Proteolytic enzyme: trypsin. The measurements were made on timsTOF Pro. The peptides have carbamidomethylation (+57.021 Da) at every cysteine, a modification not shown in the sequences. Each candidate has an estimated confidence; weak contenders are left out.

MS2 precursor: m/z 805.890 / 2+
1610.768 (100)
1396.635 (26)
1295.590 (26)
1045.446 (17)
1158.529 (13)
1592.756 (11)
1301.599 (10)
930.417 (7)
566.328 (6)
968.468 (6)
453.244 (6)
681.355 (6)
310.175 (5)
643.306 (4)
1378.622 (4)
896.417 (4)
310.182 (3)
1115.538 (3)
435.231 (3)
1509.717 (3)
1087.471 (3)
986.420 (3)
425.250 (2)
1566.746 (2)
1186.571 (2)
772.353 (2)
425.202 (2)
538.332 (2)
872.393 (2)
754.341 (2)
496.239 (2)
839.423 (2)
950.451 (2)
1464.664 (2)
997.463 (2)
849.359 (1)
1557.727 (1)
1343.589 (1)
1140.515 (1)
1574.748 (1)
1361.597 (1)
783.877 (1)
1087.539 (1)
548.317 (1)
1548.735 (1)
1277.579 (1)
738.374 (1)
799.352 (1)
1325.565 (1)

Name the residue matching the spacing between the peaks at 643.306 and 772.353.
The gap is 129.047, which matches glutamate (E), residue mass 129.043.

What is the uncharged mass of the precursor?
1609.765 Da, the result of (m/z minus 1.00728) times 2.

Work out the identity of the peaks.
310.175: y2, 425.202: y3, 496.239: y4, 643.306: y5, 772.353: y6, 930.417: y8, 1045.446: y9, 1158.529: y10, 1295.590: y11, 1396.635: y12, 1509.717: y13, 453.244: b4, 566.328: b5, 681.355: b6, 738.374: b7, 839.423: b8, 968.468: b9, 1115.538: b10, 1186.571: b11, 1301.599: b12, 1464.664: b13, 754.341: y6-H2O, 1140.515: y10-H2O, 1277.579: y11-H2O, 1378.622: y12-H2O, 435.231: b4-H2O, 548.317: b5-H2O, 950.451: b9-H2O, 425.250: a4, 538.332: a5, 1087.539: a10, 1610.768: p

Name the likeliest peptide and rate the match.
TLTHLDGTEFADYK
Chance of being right: 99%
Also possible: n/a